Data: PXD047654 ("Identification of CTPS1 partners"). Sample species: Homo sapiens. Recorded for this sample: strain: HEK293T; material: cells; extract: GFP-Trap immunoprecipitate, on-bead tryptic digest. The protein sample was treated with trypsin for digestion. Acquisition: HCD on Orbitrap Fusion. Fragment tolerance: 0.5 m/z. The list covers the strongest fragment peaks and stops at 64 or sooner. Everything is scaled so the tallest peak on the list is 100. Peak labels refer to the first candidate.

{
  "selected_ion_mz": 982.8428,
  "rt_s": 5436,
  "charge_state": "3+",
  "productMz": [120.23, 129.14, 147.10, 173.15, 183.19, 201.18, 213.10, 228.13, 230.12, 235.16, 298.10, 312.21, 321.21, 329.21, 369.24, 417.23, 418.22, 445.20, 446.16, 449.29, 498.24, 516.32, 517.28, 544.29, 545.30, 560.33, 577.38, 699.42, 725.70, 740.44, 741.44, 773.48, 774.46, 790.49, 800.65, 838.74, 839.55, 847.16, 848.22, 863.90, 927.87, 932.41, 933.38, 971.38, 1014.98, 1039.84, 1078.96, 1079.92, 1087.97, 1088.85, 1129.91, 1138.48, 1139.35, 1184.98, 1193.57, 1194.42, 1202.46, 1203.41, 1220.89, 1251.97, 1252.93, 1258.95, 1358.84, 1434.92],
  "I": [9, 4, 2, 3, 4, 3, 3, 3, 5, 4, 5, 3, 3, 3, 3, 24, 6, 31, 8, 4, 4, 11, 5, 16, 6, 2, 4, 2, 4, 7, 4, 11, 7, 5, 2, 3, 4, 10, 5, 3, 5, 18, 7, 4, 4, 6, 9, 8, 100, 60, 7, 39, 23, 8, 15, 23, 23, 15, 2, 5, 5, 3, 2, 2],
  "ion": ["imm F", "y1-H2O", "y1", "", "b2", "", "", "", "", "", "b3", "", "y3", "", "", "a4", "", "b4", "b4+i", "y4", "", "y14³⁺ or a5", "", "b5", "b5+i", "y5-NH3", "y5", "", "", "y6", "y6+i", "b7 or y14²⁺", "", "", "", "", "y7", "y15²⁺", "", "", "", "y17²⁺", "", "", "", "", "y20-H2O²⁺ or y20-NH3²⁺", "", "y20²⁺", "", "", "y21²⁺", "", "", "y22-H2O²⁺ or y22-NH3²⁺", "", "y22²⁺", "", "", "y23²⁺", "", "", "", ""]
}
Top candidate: [Gln->pyro-Glu]-QADFVQTPITGIFGGHIRSVVYQQSSK 99%
Modifications: cyclisation to pyroglutamate on the N-terminus; Formula: C133H204N36O40; Error: +1.0 ppm; Explained intensity: 60%; Bonds covered: 14 of 26; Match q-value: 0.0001; Residues whose order the peaks leave open: Q1-A2, P8-T10, G11-I12, F13-V20